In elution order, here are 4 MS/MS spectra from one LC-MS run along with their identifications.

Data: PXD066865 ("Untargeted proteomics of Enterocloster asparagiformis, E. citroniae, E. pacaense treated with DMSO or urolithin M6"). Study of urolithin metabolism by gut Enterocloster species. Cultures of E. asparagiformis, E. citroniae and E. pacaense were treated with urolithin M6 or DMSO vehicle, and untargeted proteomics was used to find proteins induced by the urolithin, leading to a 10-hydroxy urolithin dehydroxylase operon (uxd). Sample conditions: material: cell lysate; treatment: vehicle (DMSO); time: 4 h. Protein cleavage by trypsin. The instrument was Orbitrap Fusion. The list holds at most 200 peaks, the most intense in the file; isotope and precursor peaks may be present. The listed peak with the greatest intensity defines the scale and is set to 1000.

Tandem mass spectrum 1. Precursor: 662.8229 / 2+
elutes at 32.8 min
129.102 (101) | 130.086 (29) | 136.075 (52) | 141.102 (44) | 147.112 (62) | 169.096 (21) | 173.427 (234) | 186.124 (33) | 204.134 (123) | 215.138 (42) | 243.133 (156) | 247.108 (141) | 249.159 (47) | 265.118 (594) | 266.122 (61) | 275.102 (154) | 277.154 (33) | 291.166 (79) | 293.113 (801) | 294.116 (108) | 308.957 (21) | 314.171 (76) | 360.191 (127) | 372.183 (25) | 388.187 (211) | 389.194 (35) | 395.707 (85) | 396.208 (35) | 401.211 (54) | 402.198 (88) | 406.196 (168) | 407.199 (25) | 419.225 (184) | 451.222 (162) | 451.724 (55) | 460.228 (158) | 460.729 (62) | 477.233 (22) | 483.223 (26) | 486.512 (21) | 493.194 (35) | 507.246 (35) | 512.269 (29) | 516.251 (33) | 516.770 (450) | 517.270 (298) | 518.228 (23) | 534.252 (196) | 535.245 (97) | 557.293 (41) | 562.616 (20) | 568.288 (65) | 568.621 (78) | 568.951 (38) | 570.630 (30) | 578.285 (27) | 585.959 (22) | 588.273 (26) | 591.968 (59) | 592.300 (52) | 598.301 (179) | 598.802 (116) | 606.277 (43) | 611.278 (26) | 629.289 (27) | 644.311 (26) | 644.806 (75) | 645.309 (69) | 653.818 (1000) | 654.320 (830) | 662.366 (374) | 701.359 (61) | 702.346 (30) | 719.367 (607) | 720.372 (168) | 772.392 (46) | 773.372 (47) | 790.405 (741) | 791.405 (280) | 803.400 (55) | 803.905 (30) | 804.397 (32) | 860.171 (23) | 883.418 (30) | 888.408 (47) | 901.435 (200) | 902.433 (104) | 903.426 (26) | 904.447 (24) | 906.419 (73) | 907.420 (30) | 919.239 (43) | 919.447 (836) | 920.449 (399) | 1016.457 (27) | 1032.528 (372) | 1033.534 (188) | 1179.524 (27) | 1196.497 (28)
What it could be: {"EYIEAGKDQSGK": 0.99}
Molecular formula: C56H89N15O22 | Explained intensity: 85%
Identified fragments: y1-H2O (129.102), y1-NH3 (130.086), immonium Y (136.075), y1 (147.112), y2-H2O (186.124), y2 (204.134), int(IE-CO) (215.138), int(IE) (243.133), int(YI-CO) (249.159), a2 (265.118), a2 isotope (266.122), b2-H2O (275.102), int(YI) (277.154), y3 (291.166), b2 (293.113), b2 isotope (294.116), int(IEA) (314.171), y7++ (360.191), b3-H2O (388.187), b3-H2O isotope (389.194), y8++ (395.707), y8++ isotope (396.208), y4-H2O (401.211), y4-NH3 (402.198), b3 (406.196), b3 isotope (407.199), y4 (419.225), y9-H2O++ (451.222), y9-H2O++ isotope (451.724), y9++ (460.228), y9++ isotope (460.729), int(YIEA) (477.233), a4 (507.246), y10++ (516.770), y10++ isotope (517.270), y5 (534.252), b4 (535.245), a5 (578.285), y11++ (598.301), y11++ isotope (598.802), b5 (606.277), parent-H2O++ (653.818), parent-H2O++ isotope (654.320), y7-H2O (701.359), y7-NH3 (702.346), y7 (719.367), y7 isotope (720.372), y8-H2O (772.392), y8 (790.405), y8 isotope (791.405), b8-H2O (888.408), y9-H2O (901.435), y9-H2O isotope (902.433), b8 (906.419), b8 isotope (907.420), y9 (919.447), y9 isotope (920.449), y10 (1032.528), y10 isotope (1033.534)

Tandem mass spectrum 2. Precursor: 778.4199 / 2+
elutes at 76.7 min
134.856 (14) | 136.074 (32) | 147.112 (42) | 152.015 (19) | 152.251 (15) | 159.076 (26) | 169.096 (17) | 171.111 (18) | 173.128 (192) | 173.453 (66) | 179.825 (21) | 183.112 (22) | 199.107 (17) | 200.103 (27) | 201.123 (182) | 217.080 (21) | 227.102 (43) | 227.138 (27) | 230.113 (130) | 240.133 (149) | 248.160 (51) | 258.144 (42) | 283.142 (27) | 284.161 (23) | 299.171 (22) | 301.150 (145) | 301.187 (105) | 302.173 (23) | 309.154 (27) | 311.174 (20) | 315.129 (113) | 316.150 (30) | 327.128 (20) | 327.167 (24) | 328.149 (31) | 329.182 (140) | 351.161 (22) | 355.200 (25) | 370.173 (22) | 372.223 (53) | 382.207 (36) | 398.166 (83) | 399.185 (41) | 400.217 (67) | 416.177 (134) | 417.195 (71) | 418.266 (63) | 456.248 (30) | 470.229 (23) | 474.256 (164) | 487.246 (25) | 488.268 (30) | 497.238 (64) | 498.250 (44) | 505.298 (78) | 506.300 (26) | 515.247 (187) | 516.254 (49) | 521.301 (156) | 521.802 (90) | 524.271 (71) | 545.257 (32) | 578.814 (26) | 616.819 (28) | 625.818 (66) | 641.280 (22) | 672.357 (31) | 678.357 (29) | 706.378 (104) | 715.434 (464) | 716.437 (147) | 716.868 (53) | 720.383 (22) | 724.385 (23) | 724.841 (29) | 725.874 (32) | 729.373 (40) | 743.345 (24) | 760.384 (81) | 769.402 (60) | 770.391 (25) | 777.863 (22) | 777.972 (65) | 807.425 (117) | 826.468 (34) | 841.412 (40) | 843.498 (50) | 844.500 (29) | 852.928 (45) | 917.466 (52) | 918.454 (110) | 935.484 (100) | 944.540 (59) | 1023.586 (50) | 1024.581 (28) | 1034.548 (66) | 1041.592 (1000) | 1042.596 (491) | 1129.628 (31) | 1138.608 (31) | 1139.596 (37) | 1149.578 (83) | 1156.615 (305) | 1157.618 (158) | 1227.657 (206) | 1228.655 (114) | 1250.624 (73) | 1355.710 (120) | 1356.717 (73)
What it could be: {"VTGAADPTQPLSGTLK": 0.99}
Molecular formula: C67H114N18O24 | Explained intensity: 69%
Identified fragments: y1 (147.112), int(TG) (159.076), int(PT-CO) (171.111), a2 (173.128), b2-H2O (183.112), int(PT) (199.107), int(GAA) (200.103), b2 (201.123), int(TQ) (230.113), b3-H2O (240.133), b3 (258.144), int(TGAA) (301.150), a4 (301.187), int(PTQ-H2O) (309.154), b4-H2O (311.174), int(GAAD) (315.129), int(PTQ) (327.167), b4 (329.182), int(PLSG) (355.200), a5 (372.223), b5-H2O (382.207), b5 (400.217), y4 (418.266), int(PLSGT) (456.248), y5-NH3 (488.268), b6-H2O (497.238), y5 (505.298), y5 isotope (506.300), b6 (515.247), b6 isotope (516.254), y10++ (521.301), y10++ isotope (521.802), y11++ (578.814), y14++ (678.357), y7 (715.434), y7 isotope (716.437), y8-NH3 (826.468), b9 (841.412), y8 (843.498), y8 isotope (844.500), y9 (944.540), y10-H2O (1023.586), y10-H2O isotope (1024.581), y10 (1041.592), y10 isotope (1042.596), y11-H2O (1138.608), y11-NH3 (1139.596), y11 (1156.615), y11 isotope (1157.618), y12 (1227.657), y12 isotope (1228.655), y14 (1355.710), y14 isotope (1356.717)

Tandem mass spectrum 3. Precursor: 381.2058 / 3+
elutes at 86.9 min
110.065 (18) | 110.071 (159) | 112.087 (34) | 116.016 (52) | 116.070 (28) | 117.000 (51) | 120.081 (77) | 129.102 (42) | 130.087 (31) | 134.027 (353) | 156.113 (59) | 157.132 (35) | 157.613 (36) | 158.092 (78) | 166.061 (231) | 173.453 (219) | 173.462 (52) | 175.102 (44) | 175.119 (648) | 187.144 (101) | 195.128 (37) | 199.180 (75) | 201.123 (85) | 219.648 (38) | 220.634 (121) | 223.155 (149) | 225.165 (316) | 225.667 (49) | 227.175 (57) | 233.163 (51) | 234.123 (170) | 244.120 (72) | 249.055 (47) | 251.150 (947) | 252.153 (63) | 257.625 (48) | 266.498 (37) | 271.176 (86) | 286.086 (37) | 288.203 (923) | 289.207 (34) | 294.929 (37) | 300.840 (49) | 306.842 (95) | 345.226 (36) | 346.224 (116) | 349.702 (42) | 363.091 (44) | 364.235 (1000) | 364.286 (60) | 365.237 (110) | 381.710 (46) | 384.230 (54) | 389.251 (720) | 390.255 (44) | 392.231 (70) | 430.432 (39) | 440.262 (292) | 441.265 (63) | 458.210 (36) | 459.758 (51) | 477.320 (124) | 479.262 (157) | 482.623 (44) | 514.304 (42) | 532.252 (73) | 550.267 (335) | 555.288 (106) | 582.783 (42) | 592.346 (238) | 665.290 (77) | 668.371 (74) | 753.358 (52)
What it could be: {"IHLLDC[+58.0055]TLR": 0.90}
Identified fragments: immonium H (110.071), immonium R-NH3 (112.087), y1-NH3 (158.092), y1 (175.119), y3++ (195.128), int(LL-CO) (199.180), a2 (223.155), int(LL) (227.175), b2 (251.150), b2 isotope (252.153), y2-NH3 (271.176), y2 (288.203), y2 isotope (289.207), b3-H2O (346.224), b3 (364.235), b3 isotope (365.237), y3 (389.251), y3 isotope (390.255), b4 (477.320), int(HLLD) (479.262), y4-H2O (532.252), y4 (550.267), b5 (592.346), y5 (665.290), b6 (753.358)

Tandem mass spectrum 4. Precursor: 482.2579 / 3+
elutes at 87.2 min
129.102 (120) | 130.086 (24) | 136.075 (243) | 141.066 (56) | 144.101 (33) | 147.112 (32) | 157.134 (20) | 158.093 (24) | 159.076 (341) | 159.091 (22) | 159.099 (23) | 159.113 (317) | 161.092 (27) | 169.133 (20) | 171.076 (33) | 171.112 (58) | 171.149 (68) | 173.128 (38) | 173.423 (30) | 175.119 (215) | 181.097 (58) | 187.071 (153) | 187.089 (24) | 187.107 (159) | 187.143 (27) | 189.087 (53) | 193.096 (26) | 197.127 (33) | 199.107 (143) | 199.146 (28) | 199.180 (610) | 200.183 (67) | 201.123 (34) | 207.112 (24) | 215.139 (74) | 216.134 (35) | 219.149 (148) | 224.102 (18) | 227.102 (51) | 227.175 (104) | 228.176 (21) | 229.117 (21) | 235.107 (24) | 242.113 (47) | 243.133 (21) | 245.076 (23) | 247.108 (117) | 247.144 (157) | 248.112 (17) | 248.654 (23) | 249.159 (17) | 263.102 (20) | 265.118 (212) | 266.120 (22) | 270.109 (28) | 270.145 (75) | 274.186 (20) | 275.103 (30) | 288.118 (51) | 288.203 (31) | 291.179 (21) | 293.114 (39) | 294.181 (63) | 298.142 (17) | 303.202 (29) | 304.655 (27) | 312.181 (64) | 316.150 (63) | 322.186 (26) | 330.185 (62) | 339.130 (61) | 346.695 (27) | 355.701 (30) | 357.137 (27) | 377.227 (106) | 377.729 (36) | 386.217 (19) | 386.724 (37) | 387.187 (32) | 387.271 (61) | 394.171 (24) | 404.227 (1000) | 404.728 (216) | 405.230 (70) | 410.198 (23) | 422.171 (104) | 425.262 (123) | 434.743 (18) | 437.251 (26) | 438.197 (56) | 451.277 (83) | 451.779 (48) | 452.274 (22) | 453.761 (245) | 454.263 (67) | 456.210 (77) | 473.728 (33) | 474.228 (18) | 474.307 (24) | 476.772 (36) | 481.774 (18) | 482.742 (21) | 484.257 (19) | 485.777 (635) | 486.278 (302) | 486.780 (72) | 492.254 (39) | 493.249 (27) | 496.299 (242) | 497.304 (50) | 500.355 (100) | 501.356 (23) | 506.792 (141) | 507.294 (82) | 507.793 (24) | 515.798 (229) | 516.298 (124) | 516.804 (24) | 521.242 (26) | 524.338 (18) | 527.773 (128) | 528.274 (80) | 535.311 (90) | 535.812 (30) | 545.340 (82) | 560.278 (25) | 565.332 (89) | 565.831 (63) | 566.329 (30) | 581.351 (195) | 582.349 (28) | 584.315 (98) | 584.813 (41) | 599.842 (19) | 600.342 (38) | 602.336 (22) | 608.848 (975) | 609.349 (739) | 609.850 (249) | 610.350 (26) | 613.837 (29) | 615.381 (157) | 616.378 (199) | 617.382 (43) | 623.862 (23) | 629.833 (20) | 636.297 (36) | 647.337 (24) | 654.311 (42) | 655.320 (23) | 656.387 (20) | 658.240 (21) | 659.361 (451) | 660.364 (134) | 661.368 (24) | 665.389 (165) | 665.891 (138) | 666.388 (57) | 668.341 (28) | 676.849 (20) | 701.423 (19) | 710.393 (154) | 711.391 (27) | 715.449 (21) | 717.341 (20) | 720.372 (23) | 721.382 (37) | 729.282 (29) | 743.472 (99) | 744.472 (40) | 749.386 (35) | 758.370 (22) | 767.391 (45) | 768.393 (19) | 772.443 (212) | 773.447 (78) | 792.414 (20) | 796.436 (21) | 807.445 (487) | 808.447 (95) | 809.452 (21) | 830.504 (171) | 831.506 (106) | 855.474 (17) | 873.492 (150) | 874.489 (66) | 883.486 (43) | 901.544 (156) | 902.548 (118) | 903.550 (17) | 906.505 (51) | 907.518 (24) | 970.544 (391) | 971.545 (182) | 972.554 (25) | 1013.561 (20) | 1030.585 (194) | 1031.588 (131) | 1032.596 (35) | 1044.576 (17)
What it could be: {"EYFVVPEGHIVR": 0.98}
Molecular formula: C68H101N17O18 | Explained intensity: 20%
Identified fragments: immonium Y (136.075), y1-NH3 (158.093), y1 (175.119), a2 (265.118), a2 isotope (266.120), y2 (274.186), b2-H2O (275.103), y5++ (291.179), b2 (293.114), y6-H2O++ (346.695), y6++ (355.701), y3 (387.271), y7++ (404.227), y7++ isotope (404.728), y7++ 2nd isotope (405.230), b3-H2O (422.171), y8++ (453.761), y8++ isotope (454.263), b4-H2O (521.242), y5 (581.351), y5 isotope (582.349), y6 (710.393), y6 isotope (711.391), y7 (807.445), y7 isotope (808.447), y7 2nd isotope (809.452)
Probable second peptide in the scan: LISVEASKDIVLR/3 at m/z 481.62, with b2 (227.175), y2 (288.203), y4 (500.355), y5 (615.381), y6 (743.472), y7 (830.504), y8 (901.544), y9 (1030.585)